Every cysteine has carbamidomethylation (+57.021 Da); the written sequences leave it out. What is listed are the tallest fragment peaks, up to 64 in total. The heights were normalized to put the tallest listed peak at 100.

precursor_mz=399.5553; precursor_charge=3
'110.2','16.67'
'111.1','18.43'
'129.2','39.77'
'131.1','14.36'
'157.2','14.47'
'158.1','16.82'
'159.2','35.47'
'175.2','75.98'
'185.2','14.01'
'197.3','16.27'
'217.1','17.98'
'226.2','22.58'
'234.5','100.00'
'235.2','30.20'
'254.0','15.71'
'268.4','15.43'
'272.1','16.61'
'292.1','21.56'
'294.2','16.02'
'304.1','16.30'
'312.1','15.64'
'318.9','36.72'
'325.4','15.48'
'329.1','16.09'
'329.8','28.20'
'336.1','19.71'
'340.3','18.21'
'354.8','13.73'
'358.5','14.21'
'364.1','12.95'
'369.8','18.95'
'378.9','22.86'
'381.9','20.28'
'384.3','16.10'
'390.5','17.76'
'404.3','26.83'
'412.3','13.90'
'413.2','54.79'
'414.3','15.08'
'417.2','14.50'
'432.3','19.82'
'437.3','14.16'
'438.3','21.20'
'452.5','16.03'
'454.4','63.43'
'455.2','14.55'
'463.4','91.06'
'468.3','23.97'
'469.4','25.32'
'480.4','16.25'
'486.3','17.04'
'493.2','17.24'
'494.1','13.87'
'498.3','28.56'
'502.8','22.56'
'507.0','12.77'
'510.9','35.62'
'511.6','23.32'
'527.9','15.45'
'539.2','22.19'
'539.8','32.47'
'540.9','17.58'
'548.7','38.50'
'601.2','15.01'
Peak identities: y_1 +R (175.2), y_3 +HR (468.3), y_6++ +IAD (384.3), y_7++ +G (413.2), y_8++ +T (463.4), y_10++ +GL (548.7), b_2 +TG (159.2), a_2 (131.1), b_3 or b_6++ (272.1), Imm-H (110.2)
Call: TGLTGIADHRR 99%
Formula: C49H85N19O16
Theoretical neutral mass: 1195.6422 Da
Precursor error: +1.6 ppm
Share of listed intensity explained: 25%
Bond coverage: 7 of 10
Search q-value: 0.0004
Observed mass: 1195.644 Da

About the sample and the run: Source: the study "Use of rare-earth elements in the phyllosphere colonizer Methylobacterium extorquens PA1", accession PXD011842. The sample was taken from Methylorubrum extorquens PA1. Experimental condition: strain: PA1; material: bacterial cells. Protease used: trypsin. Fragmentation was carried out by HCD, with Orbitrap Fusion as the instrument. The fragment scans are low resolution (about ±0.5 m/z).